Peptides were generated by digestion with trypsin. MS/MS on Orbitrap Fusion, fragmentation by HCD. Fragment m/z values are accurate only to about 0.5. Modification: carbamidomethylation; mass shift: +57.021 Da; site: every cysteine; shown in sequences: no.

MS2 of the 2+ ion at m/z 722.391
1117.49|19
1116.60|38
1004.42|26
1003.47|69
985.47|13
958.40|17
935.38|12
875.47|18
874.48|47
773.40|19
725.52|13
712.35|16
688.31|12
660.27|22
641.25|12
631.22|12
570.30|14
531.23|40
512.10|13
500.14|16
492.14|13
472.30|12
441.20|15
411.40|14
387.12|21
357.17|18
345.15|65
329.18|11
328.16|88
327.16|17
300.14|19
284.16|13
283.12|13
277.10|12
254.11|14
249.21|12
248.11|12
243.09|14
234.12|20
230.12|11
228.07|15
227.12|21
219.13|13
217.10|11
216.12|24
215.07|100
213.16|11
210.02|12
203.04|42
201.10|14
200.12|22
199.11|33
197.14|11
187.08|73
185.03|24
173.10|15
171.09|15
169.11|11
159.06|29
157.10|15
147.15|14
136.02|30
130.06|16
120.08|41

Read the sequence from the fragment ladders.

The 2+ precursor at m/z 722.391 corresponds to a neutral mass of 1442.767 Da.

Stepping through the y ions from the C-terminus, beginning from water plus a proton (19.018):
y1 147.15: +128.13 = K/Q
y2 248.11: +100.96 = T
y3 345.15: +97.04 = P
y4 531.23: +186.08 = W
y5 660.27: +129.04 = E
y6 773.40: +113.13 = L/I
y7 874.48: +101.08 = T
y8 1003.47: +128.99 = E
y9 1116.60: +113.13 = L/I
Last y -> MH+ (whole peptide): 327.17 = an open gap

b ions: N-terminus first, starting mass one proton (1.007):
b2 215.07: +214.06 = a gap consistent with D + V, or L/I + T
b3 328.16: +113.09 = L/I
b4 441.20: +113.04 = L/I
b5 570.30: +129.10 = E

Combined: {214.06}LLETLEWPT(K/Q). These steps give only the mass of each gap. Read L as L or I.

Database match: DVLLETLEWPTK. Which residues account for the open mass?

- DV: calculated 214.095, observed 214.06
Total: 1442.766 Da calculated, 1442.767 Da from the precursor.

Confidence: 0.99
Peak assignments:
| m/z | ion |
|---|---|
| 147.15 | y1+ |
| 248.11 | y2+ |
| 345.15 | y3+ |
| 531.23 | y4+ |
| 660.27 | y5+ |
| 773.40 | y6+ |
| 874.48 | y7+ |
| 1003.47 | y8+ |
| 1116.60 | y9+ |
| 215.07 | b2+ |
| 328.16 | b3+ |
| 441.20 | b4+ |
| 570.30 | b5+ |
| 130.06 | y1-NH3+ |
| 230.12 | y2-H2O+ |
| 327.16 | y3-H2O+ |
| 985.47 | y8-H2O+ |
| 197.14 | b2-H2O+ |
| 187.08 | a2+ |
| 300.14 | a3+ |
| 159.06 | immonium W |
| 875.47 | y7+ iso1 |
| 1004.42 | y8+ iso1 |
| 1117.49 | y9+ iso1 |